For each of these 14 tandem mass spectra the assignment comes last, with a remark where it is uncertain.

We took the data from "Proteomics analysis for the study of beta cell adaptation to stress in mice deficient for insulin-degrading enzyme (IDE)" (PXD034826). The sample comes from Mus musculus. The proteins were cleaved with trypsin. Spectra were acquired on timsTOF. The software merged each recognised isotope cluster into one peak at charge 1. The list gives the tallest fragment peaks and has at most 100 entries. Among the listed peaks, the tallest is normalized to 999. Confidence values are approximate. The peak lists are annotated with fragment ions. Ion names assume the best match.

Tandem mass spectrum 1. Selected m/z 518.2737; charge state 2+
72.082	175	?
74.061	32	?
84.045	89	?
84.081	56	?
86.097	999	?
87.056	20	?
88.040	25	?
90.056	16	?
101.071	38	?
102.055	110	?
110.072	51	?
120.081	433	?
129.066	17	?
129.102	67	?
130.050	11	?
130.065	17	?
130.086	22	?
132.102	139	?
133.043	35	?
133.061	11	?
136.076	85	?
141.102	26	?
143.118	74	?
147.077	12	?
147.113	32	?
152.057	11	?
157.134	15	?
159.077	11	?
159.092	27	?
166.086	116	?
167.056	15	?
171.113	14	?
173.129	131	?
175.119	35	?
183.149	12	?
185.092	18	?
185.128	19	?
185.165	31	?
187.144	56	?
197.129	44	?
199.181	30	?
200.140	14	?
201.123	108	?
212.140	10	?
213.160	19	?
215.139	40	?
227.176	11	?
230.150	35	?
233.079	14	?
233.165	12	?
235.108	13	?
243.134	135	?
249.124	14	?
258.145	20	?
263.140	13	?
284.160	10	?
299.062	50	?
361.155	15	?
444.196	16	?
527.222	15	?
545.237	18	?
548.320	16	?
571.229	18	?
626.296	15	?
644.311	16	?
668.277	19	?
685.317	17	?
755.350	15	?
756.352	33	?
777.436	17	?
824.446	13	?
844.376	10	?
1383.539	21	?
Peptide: unknown

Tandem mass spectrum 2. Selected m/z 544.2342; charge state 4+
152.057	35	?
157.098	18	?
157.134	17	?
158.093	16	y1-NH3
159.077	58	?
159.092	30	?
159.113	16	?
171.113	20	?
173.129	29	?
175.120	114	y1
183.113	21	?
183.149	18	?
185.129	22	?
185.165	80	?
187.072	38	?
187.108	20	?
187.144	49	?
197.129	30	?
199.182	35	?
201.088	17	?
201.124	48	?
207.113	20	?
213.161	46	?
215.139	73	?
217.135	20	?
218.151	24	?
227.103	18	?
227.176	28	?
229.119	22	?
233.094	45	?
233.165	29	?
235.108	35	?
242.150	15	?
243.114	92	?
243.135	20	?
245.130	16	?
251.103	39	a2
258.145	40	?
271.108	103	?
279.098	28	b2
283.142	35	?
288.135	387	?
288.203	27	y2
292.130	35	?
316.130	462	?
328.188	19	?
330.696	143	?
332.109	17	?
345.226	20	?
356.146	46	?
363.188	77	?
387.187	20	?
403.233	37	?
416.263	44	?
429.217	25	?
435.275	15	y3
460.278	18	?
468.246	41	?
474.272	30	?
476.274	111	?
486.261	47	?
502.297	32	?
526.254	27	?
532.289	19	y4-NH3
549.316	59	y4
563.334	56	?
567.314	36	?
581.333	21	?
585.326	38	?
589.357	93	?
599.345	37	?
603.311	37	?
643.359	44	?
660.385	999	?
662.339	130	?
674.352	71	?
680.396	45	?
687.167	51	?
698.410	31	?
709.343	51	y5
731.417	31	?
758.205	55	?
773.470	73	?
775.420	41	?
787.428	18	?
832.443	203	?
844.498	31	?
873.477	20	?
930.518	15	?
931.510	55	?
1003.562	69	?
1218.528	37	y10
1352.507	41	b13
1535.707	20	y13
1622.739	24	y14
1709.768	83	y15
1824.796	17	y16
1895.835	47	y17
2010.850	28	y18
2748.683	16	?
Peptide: YDADSSGFISAAELC[Carbamidomethyl]NFLR, carrying a calcium ion in place of two protons (+37.947 Da) at an undetermined site
ID confidence: 0.40

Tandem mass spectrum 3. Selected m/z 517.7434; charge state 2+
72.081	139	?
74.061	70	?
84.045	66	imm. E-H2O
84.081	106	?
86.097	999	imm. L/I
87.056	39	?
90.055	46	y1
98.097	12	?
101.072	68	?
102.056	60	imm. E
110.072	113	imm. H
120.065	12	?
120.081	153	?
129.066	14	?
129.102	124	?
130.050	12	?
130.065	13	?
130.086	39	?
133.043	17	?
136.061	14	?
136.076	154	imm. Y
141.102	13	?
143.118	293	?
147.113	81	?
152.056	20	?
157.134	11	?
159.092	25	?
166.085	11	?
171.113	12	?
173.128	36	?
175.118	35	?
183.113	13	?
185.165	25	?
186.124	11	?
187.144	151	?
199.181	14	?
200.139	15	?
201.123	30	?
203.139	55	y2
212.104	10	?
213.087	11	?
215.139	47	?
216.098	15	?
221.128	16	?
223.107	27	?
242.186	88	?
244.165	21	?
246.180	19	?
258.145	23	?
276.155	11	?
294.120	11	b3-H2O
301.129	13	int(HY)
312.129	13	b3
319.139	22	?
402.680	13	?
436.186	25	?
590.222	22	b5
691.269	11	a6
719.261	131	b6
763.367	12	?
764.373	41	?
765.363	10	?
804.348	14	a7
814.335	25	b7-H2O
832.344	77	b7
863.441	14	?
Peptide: SSHYDELLA
ID confidence: 0.70

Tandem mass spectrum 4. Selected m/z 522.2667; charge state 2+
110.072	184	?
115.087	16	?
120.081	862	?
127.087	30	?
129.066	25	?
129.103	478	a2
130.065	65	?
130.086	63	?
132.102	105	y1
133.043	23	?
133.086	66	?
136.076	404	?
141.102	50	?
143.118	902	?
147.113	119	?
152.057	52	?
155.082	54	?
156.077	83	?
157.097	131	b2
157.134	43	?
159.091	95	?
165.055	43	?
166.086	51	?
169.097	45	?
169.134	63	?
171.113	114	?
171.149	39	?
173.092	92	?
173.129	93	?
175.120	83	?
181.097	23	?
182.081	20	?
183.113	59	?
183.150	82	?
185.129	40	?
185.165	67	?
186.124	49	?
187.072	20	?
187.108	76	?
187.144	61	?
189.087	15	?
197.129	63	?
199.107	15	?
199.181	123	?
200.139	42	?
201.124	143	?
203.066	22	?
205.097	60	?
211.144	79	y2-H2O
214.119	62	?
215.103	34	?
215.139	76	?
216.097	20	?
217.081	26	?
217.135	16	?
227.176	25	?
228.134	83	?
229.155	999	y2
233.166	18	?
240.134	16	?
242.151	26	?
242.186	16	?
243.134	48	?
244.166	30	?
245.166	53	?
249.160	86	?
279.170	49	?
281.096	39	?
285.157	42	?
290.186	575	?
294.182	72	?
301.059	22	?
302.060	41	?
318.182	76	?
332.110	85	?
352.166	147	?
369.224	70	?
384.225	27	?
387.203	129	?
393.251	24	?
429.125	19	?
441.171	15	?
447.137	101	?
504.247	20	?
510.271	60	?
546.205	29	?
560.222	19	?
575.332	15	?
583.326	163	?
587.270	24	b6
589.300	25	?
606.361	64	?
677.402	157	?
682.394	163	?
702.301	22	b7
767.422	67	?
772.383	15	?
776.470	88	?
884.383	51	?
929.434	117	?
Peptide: GVVDSEDLPL
ID confidence: 0.95

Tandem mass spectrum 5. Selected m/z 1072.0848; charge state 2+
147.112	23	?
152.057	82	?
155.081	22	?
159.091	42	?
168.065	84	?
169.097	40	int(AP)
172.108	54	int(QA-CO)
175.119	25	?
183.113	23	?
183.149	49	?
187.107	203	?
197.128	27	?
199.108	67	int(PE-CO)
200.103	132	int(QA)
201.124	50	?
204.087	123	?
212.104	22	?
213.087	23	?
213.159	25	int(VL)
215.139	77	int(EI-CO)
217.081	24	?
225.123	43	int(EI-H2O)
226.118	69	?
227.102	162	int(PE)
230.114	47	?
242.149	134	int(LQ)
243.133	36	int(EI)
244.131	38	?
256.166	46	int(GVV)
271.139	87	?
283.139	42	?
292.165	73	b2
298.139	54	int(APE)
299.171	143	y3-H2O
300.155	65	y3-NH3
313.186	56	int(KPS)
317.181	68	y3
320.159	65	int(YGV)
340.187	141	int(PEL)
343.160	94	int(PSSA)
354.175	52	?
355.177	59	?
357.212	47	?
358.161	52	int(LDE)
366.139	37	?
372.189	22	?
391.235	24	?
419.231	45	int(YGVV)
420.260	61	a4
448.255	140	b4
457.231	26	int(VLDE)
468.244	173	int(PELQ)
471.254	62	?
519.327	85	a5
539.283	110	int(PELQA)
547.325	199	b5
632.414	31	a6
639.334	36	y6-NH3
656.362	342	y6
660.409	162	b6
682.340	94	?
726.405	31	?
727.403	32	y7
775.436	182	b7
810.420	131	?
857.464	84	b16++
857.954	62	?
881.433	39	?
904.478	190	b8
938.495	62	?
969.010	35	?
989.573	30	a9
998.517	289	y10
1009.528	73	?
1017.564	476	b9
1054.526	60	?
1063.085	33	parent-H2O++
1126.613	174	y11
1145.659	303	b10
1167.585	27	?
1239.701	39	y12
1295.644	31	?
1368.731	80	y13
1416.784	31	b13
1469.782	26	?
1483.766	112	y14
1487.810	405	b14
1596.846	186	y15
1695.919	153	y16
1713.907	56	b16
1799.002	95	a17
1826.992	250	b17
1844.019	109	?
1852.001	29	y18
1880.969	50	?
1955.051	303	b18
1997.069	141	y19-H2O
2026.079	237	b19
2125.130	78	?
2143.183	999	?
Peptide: KYGVVLDEIKPSSAPELQAV
ID confidence: 0.99
Species: Mus musculus

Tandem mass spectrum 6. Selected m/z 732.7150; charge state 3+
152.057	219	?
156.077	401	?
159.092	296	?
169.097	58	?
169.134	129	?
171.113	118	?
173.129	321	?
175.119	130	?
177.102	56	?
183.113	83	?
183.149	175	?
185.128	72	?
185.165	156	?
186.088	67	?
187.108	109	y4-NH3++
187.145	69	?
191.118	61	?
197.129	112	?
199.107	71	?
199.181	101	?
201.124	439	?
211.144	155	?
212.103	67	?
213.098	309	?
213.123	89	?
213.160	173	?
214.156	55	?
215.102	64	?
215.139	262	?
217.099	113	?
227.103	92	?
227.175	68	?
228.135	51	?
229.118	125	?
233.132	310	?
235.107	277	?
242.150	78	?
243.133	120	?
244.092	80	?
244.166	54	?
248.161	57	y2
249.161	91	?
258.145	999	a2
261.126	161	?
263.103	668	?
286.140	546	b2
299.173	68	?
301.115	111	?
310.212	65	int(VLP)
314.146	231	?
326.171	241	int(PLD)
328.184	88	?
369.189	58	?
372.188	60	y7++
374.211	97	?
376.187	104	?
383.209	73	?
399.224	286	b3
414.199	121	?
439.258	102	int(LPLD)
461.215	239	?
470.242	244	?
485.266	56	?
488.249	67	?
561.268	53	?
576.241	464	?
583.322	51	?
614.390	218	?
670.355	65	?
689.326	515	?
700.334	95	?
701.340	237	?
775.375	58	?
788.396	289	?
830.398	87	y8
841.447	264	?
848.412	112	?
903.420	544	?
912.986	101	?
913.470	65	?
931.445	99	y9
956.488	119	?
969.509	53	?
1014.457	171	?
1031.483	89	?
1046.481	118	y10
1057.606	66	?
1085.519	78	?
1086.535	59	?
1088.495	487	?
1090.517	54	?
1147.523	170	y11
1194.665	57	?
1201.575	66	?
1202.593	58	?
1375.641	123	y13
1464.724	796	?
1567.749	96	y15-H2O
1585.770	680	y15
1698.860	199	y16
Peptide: [Carbamidomethyl]-DILVLPLDLTDTSSHEAATK
ID confidence: 0.65

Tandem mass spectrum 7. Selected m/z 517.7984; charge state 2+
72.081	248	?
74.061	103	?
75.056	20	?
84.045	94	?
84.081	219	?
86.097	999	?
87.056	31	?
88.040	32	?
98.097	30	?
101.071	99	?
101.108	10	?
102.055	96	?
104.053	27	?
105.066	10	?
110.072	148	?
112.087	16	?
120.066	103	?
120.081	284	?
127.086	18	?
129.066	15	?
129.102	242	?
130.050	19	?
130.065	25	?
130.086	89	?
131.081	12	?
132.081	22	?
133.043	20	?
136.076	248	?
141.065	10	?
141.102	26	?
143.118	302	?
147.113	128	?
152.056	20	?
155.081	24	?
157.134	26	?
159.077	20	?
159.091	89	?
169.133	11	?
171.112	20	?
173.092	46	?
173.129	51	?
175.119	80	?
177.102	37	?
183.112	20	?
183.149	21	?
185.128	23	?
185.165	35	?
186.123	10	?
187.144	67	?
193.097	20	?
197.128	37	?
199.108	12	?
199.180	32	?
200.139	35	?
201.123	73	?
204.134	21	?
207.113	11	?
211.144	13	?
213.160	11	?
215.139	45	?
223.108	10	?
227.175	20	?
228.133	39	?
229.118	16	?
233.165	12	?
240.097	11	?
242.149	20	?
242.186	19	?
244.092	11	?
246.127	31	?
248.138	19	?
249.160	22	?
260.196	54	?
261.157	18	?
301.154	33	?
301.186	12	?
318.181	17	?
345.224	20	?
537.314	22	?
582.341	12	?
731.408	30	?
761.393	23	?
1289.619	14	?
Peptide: unknown

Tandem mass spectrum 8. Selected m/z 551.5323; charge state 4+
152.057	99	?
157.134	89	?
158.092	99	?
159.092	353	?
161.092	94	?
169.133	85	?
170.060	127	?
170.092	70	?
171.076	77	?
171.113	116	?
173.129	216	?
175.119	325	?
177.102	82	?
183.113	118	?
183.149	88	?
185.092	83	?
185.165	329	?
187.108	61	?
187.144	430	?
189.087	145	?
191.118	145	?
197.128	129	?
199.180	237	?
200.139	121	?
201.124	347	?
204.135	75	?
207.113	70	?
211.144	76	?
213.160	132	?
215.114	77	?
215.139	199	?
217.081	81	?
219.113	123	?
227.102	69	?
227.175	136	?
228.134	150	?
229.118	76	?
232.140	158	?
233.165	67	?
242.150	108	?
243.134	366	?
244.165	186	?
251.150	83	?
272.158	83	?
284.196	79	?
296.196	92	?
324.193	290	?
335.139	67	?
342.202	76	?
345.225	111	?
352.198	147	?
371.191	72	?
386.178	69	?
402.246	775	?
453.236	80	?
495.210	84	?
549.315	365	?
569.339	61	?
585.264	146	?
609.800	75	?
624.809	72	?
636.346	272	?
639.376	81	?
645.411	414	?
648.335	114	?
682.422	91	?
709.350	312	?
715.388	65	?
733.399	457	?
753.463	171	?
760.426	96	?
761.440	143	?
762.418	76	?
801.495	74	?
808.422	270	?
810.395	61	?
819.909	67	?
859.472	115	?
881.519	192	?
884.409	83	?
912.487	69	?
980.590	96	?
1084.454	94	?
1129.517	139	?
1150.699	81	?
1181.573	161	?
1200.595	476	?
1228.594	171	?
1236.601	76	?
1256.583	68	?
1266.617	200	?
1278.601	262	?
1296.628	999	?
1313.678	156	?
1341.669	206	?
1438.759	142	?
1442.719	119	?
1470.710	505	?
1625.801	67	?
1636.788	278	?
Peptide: unidentified

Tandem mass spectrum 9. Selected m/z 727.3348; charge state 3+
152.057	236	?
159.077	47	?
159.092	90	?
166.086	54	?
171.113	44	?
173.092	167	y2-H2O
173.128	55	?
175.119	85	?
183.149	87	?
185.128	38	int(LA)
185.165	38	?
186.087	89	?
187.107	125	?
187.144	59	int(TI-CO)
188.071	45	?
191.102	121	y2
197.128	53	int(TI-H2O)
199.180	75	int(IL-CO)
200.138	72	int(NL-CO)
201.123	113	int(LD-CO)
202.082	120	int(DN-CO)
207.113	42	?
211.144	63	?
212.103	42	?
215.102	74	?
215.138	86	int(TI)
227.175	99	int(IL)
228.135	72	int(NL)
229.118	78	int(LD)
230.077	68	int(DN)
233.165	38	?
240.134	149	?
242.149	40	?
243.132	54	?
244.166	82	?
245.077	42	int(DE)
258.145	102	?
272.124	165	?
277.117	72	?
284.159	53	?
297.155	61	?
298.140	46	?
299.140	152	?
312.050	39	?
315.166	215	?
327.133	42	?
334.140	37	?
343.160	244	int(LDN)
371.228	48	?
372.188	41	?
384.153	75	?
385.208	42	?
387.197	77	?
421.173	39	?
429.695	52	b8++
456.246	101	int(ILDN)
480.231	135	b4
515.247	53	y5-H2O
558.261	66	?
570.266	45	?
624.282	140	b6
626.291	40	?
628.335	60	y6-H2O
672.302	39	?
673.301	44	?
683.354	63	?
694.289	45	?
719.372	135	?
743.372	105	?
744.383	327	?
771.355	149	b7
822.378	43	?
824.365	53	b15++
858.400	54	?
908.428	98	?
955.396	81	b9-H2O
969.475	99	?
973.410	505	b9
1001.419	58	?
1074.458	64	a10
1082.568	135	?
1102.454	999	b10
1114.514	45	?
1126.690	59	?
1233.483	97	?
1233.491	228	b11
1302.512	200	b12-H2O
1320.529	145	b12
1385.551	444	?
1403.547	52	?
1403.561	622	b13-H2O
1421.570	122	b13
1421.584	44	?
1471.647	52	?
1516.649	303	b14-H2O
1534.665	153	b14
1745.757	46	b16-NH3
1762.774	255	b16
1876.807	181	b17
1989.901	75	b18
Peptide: RHADGSFSDEMSTILDNLAT
ID confidence: 0.99
Species: Mus musculus

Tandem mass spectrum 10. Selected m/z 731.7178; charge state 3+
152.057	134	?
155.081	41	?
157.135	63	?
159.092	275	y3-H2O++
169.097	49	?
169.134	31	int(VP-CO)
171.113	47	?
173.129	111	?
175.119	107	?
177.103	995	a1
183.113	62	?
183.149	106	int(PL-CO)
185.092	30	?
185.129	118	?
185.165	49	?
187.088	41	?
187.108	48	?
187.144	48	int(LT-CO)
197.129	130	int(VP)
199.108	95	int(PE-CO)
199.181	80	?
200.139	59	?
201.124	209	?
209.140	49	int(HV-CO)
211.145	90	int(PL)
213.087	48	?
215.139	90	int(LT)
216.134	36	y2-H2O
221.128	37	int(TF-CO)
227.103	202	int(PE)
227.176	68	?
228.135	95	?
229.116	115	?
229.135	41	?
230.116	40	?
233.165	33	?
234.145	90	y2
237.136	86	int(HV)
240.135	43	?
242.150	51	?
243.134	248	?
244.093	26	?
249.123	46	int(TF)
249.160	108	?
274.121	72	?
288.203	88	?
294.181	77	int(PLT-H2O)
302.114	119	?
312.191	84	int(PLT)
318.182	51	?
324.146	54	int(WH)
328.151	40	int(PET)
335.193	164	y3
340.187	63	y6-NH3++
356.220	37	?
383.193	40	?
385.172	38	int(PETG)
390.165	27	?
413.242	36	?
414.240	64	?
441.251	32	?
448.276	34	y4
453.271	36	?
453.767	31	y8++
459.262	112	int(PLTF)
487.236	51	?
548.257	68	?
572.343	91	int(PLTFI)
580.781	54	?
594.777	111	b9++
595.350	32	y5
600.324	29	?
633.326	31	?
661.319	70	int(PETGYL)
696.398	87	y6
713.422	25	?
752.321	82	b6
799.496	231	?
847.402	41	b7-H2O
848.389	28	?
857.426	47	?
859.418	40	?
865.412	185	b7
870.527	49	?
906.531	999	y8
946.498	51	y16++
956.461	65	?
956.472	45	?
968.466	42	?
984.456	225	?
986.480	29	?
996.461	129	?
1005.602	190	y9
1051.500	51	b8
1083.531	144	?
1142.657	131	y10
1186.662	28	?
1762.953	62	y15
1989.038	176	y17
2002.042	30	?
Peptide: [Carbamidomethyl]-FPETGYLWHVPLTFITSK
ID confidence: 0.85
Species: Mus musculus

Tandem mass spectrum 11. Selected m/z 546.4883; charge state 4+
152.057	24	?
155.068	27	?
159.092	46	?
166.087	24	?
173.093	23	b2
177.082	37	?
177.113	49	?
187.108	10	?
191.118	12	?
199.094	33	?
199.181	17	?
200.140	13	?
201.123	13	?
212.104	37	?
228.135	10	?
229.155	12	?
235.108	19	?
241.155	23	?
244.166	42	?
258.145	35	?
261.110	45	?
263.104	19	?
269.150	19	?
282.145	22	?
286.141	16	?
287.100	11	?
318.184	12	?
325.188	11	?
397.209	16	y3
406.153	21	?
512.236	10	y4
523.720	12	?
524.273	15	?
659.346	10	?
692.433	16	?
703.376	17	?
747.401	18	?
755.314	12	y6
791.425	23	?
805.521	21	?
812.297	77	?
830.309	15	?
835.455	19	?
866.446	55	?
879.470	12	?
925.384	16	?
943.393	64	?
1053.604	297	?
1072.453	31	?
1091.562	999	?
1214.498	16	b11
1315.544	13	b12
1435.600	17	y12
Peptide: TAFDEAIAELDTLNEDSYK with a calcium ion in place of two protons (+37.947 Da) (unlocalised)
ID confidence: 0.40

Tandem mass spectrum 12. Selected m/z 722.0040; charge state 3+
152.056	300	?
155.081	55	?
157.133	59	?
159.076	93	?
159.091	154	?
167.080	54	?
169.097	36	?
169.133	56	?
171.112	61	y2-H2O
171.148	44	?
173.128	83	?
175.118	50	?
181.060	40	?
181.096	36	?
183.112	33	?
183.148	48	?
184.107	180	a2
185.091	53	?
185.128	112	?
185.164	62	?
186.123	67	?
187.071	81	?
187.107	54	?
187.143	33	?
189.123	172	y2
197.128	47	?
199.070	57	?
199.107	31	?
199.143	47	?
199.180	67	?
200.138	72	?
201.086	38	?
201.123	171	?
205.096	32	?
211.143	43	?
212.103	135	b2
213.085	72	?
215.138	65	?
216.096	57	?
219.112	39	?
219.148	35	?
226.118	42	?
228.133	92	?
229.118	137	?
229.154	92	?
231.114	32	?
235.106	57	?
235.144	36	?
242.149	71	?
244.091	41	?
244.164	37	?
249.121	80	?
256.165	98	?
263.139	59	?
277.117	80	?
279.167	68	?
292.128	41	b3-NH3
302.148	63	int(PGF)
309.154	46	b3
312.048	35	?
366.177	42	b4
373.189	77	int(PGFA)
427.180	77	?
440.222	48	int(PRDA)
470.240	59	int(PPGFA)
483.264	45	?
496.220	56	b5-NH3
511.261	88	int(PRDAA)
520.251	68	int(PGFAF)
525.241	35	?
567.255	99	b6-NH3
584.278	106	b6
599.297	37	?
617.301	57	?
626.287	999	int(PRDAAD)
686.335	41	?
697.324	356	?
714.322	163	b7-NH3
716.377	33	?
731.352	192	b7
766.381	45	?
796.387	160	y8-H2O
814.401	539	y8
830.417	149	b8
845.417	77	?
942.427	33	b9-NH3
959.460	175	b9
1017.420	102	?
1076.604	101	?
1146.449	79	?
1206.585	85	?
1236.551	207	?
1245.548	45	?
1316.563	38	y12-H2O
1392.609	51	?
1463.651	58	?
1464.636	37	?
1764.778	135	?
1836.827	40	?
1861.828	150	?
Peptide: NPPGFAFVEFEDPRDAADAV
ID confidence: 0.90
Species: Mus musculus

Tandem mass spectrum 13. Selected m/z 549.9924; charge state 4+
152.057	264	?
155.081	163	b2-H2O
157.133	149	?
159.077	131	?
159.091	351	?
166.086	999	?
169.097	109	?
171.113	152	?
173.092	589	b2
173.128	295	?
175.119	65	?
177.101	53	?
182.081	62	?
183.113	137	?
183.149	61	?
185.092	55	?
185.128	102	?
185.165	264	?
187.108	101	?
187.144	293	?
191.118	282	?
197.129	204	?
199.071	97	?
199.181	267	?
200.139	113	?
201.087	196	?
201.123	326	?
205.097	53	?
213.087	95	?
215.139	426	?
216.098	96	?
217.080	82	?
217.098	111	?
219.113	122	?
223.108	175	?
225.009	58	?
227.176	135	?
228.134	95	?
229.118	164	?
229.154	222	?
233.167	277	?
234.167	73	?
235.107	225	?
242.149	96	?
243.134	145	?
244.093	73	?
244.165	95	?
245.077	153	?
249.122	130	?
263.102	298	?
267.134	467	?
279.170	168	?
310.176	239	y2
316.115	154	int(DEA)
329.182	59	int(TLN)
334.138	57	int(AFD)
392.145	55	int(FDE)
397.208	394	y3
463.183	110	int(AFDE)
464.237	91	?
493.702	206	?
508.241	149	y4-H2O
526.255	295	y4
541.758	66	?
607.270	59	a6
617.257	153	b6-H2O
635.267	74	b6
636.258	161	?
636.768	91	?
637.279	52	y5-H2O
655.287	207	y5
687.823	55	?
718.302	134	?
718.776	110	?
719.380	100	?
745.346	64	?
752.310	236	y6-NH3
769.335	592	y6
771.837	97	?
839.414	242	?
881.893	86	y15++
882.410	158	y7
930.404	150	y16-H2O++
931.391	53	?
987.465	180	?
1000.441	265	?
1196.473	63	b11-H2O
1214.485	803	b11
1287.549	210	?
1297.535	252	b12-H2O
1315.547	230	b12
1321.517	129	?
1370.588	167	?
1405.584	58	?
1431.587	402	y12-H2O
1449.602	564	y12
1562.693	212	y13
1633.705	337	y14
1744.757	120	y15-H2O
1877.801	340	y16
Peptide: TAFDEAIAELDTLNEESYK, carrying a calcium ion in place of two protons (+37.947 Da) at an undetermined site
ID confidence: 0.90
Species: Mus musculus

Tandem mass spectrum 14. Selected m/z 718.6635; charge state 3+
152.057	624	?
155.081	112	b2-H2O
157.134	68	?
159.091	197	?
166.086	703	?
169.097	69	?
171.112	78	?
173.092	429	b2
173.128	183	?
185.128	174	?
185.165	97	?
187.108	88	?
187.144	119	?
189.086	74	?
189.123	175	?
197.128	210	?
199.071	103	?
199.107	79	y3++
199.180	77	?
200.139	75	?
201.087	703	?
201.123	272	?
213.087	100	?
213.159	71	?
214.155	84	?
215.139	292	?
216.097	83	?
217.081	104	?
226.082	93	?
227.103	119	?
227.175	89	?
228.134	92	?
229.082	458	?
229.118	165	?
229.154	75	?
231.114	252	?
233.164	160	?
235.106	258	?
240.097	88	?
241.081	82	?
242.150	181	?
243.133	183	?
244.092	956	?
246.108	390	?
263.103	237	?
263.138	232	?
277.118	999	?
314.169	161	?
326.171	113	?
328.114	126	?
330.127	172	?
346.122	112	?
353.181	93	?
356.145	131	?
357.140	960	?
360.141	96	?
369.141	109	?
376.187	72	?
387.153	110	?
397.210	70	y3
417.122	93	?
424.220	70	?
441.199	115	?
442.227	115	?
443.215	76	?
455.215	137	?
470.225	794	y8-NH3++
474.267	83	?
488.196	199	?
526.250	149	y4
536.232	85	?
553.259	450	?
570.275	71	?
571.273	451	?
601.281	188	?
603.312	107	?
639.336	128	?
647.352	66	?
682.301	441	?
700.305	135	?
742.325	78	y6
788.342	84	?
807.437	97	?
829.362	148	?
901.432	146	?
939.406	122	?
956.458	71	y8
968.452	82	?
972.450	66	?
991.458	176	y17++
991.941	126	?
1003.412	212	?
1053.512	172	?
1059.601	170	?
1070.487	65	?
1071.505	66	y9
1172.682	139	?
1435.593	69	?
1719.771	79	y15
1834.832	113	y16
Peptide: TAFDEAIAELDTLSEESYK and a sodium ion in place of a proton (+21.982 Da), position not fixed by the fragments
ID confidence: 0.25